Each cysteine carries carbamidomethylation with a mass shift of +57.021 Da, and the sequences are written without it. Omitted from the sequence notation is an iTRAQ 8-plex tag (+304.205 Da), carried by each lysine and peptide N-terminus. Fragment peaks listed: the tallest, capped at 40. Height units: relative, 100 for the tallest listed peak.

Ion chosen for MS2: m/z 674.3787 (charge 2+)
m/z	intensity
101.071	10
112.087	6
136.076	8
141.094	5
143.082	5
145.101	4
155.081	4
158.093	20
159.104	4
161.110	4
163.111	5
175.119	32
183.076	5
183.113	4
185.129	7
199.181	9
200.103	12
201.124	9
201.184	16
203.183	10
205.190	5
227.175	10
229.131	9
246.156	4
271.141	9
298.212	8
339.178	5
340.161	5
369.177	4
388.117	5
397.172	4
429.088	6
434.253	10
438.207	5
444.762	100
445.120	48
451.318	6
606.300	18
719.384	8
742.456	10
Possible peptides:
#1 EGDLLAAQAR, probability 99%
Elemental formula: C50[13C]7H98N17[15N]O19
Backbone bonds with an ion: 5 of 9
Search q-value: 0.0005
Precursor neutral mass: 1346.743 Da
Order not shown by the fragments: G2-D3, L5-Q8
Ion assignments:
175.119 → y1
246.156 → y2
742.456 → y7
434.253 → b1
606.300 → b3
719.384 → b4
158.093 → y1-NH3
229.131 → y2-NH3
271.141 → internal AAQ
298.212 → internal LLA
101.071 → Imm-Q
112.087 → Imm-R-NH3

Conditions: The sample material stems from Rattus rattus. Conditions of this sample: material: INS-1E insulinoma cells; strain: INS-1E. Proteins were cut into peptides with trypsin. Spectra were recorded on LTQ Orbitrap Velos using HCD fragmentation.